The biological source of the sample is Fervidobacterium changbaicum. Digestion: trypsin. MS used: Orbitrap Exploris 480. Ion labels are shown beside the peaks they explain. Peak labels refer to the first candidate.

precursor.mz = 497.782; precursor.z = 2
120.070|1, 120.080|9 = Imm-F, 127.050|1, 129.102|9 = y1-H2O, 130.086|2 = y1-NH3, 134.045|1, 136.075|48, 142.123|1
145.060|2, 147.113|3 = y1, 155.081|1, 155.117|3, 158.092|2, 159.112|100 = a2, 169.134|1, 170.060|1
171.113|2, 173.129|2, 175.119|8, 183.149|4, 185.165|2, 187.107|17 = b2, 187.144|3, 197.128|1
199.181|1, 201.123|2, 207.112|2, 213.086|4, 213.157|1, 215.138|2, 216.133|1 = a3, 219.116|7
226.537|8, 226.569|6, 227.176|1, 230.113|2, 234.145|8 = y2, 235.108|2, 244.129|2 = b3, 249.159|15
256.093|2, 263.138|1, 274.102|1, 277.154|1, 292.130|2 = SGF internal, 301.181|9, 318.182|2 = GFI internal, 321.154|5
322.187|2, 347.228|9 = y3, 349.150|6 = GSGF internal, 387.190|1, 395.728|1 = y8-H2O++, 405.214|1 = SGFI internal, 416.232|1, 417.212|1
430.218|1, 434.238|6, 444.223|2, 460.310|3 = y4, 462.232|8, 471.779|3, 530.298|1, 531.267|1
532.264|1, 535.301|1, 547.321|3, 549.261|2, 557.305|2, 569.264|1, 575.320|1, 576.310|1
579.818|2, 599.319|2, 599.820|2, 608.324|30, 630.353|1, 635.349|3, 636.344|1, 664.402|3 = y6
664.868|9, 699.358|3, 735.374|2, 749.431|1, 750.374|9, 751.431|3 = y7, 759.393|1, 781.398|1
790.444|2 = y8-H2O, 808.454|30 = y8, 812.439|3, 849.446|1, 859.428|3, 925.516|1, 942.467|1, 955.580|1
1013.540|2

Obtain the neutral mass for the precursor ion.
The m/z less the proton mass (1.00728), all multiplied by 2, is 993.549 Da.

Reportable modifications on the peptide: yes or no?
Negative.

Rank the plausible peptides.
SVGSGFIISK
Est. probability: 0.99

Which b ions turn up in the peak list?
b2 and b3.

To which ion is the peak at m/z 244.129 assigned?
The peak at m/z 244.129 belongs to b3, i.e. the first 3 residues (SVG), charge 1+.

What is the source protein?
PDZ domain-containing protein (CBS1_03955, A0ABX5QR70), residues 82 to 91.

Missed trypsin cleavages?
No.